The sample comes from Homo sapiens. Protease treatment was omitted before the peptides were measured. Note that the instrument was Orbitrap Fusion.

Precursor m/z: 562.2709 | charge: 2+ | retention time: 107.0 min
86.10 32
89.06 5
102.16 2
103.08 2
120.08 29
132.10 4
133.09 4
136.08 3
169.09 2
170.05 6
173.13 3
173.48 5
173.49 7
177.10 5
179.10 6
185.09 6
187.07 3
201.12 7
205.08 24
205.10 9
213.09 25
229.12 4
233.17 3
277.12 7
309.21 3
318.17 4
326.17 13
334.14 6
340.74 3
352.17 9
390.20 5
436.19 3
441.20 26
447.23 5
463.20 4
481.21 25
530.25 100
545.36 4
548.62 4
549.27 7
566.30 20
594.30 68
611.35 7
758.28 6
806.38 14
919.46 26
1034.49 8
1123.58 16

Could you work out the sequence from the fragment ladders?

Given a precursor m/z of 562.2709 and a charge of 2+, the neutral mass equals 1122.527 Da.

y ions: C-terminus first, starting mass water plus a proton (19.018):
y(n) 205.08: +186.06 = maybe W, or A + D, or E + G; order not shown
y(n) 318.17: +113.09 = L/I
y(n) 530.25: +212.08 = maybe D + P; order not shown
Last y ion to whole peptide (MH+): 593.28 = residues not identified by this step

Stepping through the b ions from the N-terminus, beginning from a proton (1.007):
b2 205.10: +204.09 = maybe F + G; order not shown
b3 352.17: +147.07 = F
b4 481.21: +129.04 = E
b5 594.30: +113.09 = L/I
b7 806.38: +212.08 = maybe D + P; order not shown
b8 919.46: +113.08 = L/I
b9 1034.49: +115.03 = D
Mass difference, last b ion to MH+ minus H2O: 71.03 = A

Sequence with mass gaps: [204.09 Da]FEL[212.08 Da]LDA. Read L as L or I.

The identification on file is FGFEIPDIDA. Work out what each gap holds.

FG weighs 204.090, for the gap of 204.09.
PD weighs 212.080, for the gap of 212.08.
The whole peptide comes to 1122.523 Da, against 1122.527 measured.

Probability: 99%
Assigned peaks:
86.10: Imm-L/I
120.08: Imm-F
177.10: a2
185.09: internal-PD-CO
187.07: y2-H2O
201.12: internal-DI-CO
205.08: y2
205.10: b2
213.09: internal-PD
229.12: internal-DI
277.12: internal-FE
318.17: y3
326.17: internal-IPD
334.14: internal-GFE
352.17: b3
390.20: internal-FEI
441.20: internal-PDID
447.23: internal-GFEI
463.20: b4-H2O
481.21: b4
530.25: y5
566.30: a5
594.30: b5
806.38: b7
919.46: b8
1034.49: b9